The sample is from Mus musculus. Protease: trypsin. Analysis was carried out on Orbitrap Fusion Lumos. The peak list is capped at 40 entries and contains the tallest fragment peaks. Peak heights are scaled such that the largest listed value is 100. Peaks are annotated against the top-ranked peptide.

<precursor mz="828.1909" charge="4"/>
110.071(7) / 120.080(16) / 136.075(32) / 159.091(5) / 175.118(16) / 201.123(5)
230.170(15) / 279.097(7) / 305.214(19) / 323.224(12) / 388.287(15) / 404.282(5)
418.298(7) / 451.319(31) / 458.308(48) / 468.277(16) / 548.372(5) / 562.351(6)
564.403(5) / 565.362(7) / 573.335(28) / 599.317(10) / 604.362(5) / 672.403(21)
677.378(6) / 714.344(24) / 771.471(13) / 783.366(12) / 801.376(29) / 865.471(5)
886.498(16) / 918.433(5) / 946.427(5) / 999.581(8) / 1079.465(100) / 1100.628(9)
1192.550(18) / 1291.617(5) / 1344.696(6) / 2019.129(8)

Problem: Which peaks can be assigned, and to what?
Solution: y1 = 175.118, y4 = 458.308, y5 = 573.335, y6 = 672.403, y7 = 771.471, y8 = 886.498, y9 = 999.581, y10 = 1100.628, y12 = 1344.696, y15 = 2019.129, b1 = 468.277, b2 = 599.317, b3 = 714.344, b4 = 801.376, b6 = 1079.465, b7 = 1192.550, b8 = 1291.617, b4-H2O = 783.366, b5-H2O = 946.427, int YD = 279.097, int EK(+304.21) = 562.351, int EK(+304.21)D = 677.378, immonium Y = 136.075, tag ion = 305.214

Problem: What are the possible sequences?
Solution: (+304.21)-YMDSYDIVLEK(+304.21)DETLDVVN(+0.98)GLLR (0.99)